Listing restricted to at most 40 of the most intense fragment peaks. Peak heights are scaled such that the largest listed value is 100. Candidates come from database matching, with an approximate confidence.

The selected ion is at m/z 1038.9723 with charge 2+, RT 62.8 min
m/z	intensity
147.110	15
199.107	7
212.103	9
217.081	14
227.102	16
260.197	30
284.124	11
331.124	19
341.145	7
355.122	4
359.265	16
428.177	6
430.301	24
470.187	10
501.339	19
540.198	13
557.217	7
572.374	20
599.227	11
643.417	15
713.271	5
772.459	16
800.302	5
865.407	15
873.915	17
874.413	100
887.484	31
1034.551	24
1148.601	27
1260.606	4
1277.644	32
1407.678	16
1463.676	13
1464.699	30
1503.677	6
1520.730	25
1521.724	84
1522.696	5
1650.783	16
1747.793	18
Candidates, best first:
1. TDNPEGGEENFDEAAAAVLK (confidence 0.99)
Mods: none; Elemental formula: C87H133N23O36; Monoisotopic mass: 2075.9284 Da; Precursor mass error: +0.8 ppm; Bond coverage: 17 of 19; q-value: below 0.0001; From protein: NEDD8-activating enzyme E1 regulatory subunit (SMACR_03792, A0A8S9A5Z7); Position in protein: 270-289; Taxon: Sordaria macrospora; Neutral mass: 2075.930 Da
Assigned peaks: 147.11 is y1+, 199.11 is internal-PE-CO, 212.10 is internal-NP, 217.08 is b2+, 227.10 is internal-PE, 260.20 is y2+, 284.12 is internal-PEG, 331.12 is b3+, 341.15 is internal-NPE, 359.27 is y3+, 428.18 is b4+, 430.30 is y4+, 470.19 is internal-PEGGE, 501.34 is y5+, 540.20 is b5-NH3+, 557.22 is b5+, 572.37 is y6+, 599.23 is internal-PEGGEE, 643.42 is y7+, 772.46 is y8+, 800.30 is b8+, 865.41 is y17-NH3++, 873.92 is y17++, 887.48 is y9+, 1034.55 is y10+, 1148.60 is y11+, 1260.61 is y12-NH3+, 1277.64 is y12+, 1463.68 is y14+, 1503.68 is y15-NH3+, 1520.73 is y15+

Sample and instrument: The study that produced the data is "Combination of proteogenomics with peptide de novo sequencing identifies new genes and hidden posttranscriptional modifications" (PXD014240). The specimen is from Sordaria macrospora. Recorded for this sample: strain: R19027 (wild type); genotype: wild type; genome: PRJNA391581; material: mycelium; time: 7 days; medium: BMM liquid medium; method: trypsin digestion, pH 8. Proteins were subjected to digestion with trypsin.